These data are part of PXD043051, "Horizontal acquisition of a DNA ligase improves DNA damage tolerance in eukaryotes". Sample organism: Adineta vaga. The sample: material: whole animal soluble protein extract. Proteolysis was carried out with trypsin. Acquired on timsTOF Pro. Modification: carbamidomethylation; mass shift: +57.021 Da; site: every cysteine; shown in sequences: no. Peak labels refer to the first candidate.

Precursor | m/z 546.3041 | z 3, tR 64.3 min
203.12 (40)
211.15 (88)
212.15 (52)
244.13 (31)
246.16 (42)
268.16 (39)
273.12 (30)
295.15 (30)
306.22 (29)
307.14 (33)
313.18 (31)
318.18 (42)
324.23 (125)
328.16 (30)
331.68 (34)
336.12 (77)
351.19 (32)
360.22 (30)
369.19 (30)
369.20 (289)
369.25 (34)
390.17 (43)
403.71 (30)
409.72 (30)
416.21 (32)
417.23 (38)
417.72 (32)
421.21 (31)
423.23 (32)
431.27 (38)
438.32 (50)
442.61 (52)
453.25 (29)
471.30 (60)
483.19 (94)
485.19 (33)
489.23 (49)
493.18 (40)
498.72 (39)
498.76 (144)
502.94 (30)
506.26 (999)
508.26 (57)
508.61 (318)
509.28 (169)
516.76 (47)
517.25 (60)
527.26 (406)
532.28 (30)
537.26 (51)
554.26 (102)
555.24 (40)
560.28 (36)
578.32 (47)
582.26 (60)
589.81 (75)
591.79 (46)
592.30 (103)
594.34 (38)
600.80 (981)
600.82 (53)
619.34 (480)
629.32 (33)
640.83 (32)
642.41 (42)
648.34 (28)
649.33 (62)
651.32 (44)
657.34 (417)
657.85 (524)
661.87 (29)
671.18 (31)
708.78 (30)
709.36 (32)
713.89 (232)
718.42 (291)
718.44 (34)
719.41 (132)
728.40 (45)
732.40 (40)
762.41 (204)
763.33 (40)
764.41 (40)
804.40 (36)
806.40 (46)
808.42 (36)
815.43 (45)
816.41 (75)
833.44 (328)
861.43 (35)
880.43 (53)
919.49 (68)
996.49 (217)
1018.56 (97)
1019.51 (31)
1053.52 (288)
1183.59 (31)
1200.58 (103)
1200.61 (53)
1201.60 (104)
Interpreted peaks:
| m/z | ion |
|---|---|
| 369.20 | y3 |
| 506.26 | y4 |
| 619.34 | y5 |
| 718.42 | y6 |
| 833.44 | y7 |
| 417.23 | y7^2 |
| 996.49 | y8 |
| 498.76 | y8^2 |
| 1053.52 | y9 |
| 527.26 | y9^2 |
| 1200.58 | y10 |
| 600.80 | y10^2 |
| 657.34 | y11^2 |
| 713.89 | y12^2 |
| 762.41 | y13^2 |
| 508.61 | y13^3 |
| 211.15 | b2 |
| 324.23 | b3 |
| 919.49 | b8 |
| 1018.56 | b9 |
| 295.15 | y2-NH3 |
| 351.19 | y3-H2O |
| 489.23 | y4-NH3 |
| 815.43 | y7-H2O |
| 816.41 | y7-NH3 |
| 1183.59 | y10-NH3 |
| 591.79 | y10-H2O^2 |
| 648.34 | y11-H2O^2 |
| 306.22 | b3-H2O |
| 318.18 | internal IFG |
| 336.12 | internal GYD |
| 431.27 | internal LIFG |
| 471.30 | internal PLIF |
| 483.19 | internal FGYD |
| 657.85 | y11^2 isotope |
| 1201.60 | y10 isotope |
Putative peptide: IPLIFGYDVIHGHR
P(correct): 0.99
Theoretical neutral mass: 1635.8885 Da
Precursor error: +1.2 ppm
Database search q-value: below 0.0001
Neutral mass: 1635.890 Da
Residues whose order the peaks leave open: G12-R14